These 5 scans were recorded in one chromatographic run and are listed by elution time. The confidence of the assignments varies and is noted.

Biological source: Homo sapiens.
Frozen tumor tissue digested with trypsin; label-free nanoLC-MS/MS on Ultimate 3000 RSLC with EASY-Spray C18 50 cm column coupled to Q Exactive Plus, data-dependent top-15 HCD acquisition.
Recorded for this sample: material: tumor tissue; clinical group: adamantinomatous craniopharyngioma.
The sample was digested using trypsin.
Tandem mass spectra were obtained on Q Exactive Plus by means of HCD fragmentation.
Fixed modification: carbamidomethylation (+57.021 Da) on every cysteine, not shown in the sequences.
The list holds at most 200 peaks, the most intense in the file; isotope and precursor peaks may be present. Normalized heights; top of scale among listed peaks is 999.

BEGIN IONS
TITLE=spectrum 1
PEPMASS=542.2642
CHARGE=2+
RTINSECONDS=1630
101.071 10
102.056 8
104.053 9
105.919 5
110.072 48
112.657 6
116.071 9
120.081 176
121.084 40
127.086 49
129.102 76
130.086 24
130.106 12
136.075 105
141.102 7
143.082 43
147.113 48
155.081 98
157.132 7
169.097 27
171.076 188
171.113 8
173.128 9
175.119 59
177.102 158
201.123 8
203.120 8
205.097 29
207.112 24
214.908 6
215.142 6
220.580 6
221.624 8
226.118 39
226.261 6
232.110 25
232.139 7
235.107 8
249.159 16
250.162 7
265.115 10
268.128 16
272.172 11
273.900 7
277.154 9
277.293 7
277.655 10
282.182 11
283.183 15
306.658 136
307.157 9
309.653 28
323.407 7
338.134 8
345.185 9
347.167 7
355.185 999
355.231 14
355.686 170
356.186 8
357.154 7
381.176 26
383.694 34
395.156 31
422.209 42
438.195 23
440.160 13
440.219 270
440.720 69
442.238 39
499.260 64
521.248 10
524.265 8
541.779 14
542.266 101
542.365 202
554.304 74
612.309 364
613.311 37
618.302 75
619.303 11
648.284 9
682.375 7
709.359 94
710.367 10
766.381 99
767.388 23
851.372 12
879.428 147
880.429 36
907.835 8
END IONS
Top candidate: GFP[+15.9949]GPP[+15.9949]GPP[+15.9949]GR
Reliability: 70%
Other candidates: -
Ion assignments:
ion	m/z
Imm-F	120.08
Imm-F isotope	121.08
int GP-CO	127.09
int P[+15.9949]G-CO	143.08
int GP	155.08
int P[+15.9949]G	171.08
y1+	175.12
a2+	177.10
b2+	205.10
y2+	232.14
int P[+15.9949]GP	268.13
y6++	306.66
y6++ isotope	307.16
y3+	345.19
y7++	355.19
y7++ isotope	355.69
y7++ 2nd isotope	356.19
b4-H2O+	357.15
int P[+15.9949]GPP[+15.9949]	381.18
y8++	383.69
int P[+15.9949]GPP[+15.9949]G	438.20
y9++	440.22
y9++ isotope	440.72
y4+	442.24
y5+	499.26
precursor++	542.27
y6+	612.31
y6+ isotope	613.31
y7+	709.36
y7+ isotope	710.37
y8+	766.38
y8+ isotope	767.39
y9+	879.43
y9+ isotope	880.43

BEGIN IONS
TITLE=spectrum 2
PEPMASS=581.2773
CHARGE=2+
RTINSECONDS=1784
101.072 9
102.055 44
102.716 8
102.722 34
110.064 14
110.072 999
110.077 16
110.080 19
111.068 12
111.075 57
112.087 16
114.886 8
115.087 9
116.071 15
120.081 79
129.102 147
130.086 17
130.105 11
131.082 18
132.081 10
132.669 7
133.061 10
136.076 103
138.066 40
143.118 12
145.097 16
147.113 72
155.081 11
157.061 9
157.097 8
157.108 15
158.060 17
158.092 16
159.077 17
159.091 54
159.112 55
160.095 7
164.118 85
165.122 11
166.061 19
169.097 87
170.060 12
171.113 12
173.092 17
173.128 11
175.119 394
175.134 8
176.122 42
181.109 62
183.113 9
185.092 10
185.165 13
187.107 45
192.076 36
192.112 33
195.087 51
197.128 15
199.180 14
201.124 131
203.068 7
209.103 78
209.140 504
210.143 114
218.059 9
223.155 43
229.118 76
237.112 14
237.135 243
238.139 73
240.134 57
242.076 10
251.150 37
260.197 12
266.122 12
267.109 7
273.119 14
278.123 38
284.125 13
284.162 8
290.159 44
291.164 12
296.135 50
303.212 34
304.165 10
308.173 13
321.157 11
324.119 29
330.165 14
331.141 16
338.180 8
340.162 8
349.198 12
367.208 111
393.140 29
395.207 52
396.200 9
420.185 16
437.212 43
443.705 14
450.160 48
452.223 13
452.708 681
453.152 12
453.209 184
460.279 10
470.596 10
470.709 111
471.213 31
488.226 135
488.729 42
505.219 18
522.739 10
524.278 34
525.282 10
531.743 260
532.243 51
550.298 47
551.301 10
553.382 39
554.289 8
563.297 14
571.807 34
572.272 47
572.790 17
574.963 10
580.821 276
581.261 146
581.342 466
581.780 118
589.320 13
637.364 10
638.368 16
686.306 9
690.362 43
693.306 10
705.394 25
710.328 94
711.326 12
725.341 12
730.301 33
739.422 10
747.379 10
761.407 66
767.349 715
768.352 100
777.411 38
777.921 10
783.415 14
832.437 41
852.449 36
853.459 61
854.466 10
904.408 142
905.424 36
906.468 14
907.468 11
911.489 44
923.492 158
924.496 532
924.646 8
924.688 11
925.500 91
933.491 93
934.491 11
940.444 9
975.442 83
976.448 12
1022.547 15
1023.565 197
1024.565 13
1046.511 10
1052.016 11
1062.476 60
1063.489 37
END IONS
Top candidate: VSAHGCLFDR
Reliability: 99%
Other candidates: -
Ion assignments:
ion	m/z
Imm-H	110.07
Imm-R-NH3	112.09
Imm-F	120.08
int SA-CO	131.08
y1-H2O+	157.11
y1-NH3+	158.09
int SA	159.08
a2+	159.11
b2-H2O+	169.10
y1+	175.12
y1+ isotope	176.12
int AH-CO	181.11
b2+	187.11
int HG	195.09
int AH	209.10
int GC	218.06
b3-H2O+	240.13
int AHG	266.12
y2-NH3+	273.12
int SAH-H2O	278.12
int SAH	296.14
int GCL	331.14
a4+	367.21
b4+	395.21
y3-NH3+	420.19
y3+	437.21
y7-H2O++	443.71
b5+	452.22
y7++	452.71
y7++ isotope	453.21
y8++	488.23
y8++ isotope	488.73
y9-H2O++	522.74
y9++	531.74
y9++ isotope	532.24
y4+	550.30
y4+ isotope	551.30
precursor-H2O++	572.27
y5-NH3+	693.31
y5+	710.33
y5+ isotope	711.33
b7+	725.34
y6+	767.35
y6+ isotope	768.35
y7+	904.41
y8+	975.44
y8+ isotope	976.45
y9+	1062.48

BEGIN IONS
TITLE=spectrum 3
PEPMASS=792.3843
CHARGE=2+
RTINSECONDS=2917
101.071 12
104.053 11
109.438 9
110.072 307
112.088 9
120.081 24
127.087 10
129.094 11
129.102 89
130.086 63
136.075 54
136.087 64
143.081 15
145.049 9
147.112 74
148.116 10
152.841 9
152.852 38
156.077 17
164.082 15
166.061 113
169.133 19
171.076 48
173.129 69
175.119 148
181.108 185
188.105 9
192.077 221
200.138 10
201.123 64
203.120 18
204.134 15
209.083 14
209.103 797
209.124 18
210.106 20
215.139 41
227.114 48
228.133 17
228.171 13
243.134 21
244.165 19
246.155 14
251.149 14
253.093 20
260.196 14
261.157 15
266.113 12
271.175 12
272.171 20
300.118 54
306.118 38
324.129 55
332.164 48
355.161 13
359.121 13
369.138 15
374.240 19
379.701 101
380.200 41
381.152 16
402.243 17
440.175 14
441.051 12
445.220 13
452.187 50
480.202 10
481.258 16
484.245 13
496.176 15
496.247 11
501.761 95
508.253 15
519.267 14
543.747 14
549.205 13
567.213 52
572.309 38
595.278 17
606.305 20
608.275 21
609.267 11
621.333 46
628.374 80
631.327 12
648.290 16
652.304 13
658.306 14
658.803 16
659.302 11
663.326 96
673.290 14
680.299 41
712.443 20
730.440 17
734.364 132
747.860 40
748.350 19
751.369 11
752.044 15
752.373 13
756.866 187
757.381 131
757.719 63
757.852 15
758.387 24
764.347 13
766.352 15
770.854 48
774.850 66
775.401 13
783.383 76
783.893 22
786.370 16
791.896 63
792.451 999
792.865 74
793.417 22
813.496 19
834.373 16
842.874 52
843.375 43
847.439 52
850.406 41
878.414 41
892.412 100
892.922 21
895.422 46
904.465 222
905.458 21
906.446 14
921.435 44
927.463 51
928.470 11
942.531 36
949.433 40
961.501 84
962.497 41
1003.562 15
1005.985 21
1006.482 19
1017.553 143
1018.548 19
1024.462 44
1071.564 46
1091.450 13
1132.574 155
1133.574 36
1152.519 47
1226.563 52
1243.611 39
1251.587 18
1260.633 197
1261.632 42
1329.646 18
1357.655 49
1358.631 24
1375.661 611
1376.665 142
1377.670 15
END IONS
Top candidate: AHN[+0.9840]QDLGLAGSCLAR
Reliability: 99%
Other candidates: -
Ion assignments:
ion	m/z
Imm-Q	101.07
Imm-H	110.07
Imm-R-NH3	112.09
y1+	175.12
a2+	181.11
b2+	209.10
b2+ isotope	210.11
y2+	246.16
int HN[+0.9840]	253.09
b3-H2O+	306.12
b3+	324.13
int N[+0.9840]QD	359.12
int HN[+0.9840]Q	381.15
b4+	452.19
int HN[+0.9840]QD	496.18
y4+	519.27
b5-H2O+	549.21
b5+	567.21
y5+	606.31
a6+	652.30
y6+	663.33
b6+	680.30
y7+	734.36
y14-H2O++	747.86
y14-NH3++	748.35
y14++	756.87
precursor-H2O++	783.38
y8+	847.44
b8+	850.41
y9+	904.47
b9+	921.44
y10+	1017.55
y10+ isotope	1018.55
y11+	1132.57
y11+ isotope	1133.57
y12-NH3+	1243.61
y12+	1260.63
y12+ isotope	1261.63
y13-H2O+	1357.66
y13-NH3+	1358.63
y13+	1375.66
y13+ isotope	1376.67
y13+ 2nd isotope	1377.67

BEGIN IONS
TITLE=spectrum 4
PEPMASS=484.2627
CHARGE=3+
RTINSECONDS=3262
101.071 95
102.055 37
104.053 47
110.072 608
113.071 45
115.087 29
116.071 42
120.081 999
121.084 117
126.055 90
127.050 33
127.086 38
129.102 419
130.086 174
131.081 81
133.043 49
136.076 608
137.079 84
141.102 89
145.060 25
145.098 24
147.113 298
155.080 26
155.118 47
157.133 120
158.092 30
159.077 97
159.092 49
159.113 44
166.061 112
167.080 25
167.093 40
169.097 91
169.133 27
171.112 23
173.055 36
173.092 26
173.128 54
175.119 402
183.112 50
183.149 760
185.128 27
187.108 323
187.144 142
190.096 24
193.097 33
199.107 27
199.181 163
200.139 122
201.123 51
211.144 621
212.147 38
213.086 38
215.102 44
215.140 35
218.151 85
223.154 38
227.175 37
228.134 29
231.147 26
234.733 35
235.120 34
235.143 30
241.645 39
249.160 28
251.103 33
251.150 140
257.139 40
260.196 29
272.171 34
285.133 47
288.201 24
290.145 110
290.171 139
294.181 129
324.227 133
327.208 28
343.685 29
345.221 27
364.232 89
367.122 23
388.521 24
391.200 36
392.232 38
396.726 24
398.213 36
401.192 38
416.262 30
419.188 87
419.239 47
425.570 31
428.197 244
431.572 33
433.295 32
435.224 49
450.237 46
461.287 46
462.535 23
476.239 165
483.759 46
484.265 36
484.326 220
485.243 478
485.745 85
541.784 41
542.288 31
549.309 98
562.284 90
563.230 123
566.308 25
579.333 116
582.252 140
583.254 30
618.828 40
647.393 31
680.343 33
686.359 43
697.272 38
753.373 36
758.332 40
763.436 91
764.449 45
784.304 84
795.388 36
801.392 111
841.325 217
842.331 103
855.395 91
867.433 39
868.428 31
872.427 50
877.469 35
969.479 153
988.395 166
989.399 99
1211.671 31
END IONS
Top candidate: ASPLLPAN[+0.9840]HVTMAK
Reliability: 99%
Other candidates: -
Ion assignments:
ion	m/z
Imm-M	104.05
Imm-H	110.07
y1-H2O+	129.10
y1-NH3+	130.09
a2+	131.08
y1+	147.11
b2+	159.08
y2-H2O+	200.14
y2-NH3+	201.12
y2+	218.15
a3+	228.13
int PLL	324.23
y6++	343.69
y7++	401.19
y8-NH3++	428.20
y12+++	431.57
y4+	450.24
y9-H2O++	476.24
y10++	541.78
y10++ isotope	542.29
y5+	549.31
y6+	686.36
y7+	801.39
y8-NH3+	855.40
y8+	872.43
y9+	969.48

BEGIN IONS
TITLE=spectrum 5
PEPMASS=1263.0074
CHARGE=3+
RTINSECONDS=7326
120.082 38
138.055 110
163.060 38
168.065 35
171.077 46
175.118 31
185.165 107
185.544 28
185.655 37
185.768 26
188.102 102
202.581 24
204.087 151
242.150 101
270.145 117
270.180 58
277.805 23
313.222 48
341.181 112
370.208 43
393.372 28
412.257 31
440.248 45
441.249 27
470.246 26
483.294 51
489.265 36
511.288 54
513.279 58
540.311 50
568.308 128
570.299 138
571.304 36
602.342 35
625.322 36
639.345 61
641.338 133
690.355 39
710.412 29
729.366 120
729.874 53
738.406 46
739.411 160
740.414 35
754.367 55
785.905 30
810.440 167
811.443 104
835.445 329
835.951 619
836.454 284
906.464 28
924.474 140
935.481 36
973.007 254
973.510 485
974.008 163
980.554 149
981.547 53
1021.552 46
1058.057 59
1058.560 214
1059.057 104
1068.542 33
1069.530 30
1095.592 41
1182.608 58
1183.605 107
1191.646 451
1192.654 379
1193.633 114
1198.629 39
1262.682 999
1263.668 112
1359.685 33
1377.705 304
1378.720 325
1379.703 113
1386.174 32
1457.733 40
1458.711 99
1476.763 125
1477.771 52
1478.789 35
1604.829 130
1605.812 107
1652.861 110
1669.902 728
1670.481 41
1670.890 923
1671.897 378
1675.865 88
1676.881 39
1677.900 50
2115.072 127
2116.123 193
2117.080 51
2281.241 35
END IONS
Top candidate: none found